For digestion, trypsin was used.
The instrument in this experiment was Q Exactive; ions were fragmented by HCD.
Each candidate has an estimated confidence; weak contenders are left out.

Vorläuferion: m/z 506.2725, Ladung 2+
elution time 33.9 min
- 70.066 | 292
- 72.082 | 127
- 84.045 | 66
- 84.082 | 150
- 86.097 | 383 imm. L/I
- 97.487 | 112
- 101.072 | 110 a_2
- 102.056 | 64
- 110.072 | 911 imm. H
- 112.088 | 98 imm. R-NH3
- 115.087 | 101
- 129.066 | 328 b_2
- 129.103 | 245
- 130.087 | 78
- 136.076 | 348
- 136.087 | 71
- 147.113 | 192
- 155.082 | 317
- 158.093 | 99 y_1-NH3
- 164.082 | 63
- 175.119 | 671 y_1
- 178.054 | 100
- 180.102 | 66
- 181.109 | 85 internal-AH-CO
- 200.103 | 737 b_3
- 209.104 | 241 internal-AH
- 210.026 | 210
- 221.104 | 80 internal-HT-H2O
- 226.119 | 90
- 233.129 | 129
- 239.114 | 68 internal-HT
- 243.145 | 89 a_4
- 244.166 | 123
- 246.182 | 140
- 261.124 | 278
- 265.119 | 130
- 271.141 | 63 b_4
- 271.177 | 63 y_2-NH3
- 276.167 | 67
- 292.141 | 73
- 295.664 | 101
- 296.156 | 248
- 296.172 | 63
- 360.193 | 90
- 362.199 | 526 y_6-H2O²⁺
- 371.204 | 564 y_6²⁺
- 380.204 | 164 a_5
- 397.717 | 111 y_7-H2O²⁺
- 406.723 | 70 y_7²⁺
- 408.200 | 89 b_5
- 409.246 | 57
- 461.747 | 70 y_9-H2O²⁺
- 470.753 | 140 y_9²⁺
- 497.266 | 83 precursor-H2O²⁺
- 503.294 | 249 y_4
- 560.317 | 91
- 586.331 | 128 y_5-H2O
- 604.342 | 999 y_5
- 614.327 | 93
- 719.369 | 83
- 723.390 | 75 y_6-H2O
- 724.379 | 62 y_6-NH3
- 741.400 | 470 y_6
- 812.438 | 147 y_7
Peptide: AGAAHTNTIR
Assignment confidence: 99%
Competing matches: n/a
Chemical formula: C41H70N16O14; Calculated mass: 1010.5257 Da; Precursor error: +4.6 ppm; Intensity explained: 64%; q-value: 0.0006; Residues whose order the peaks leave open: N7-I9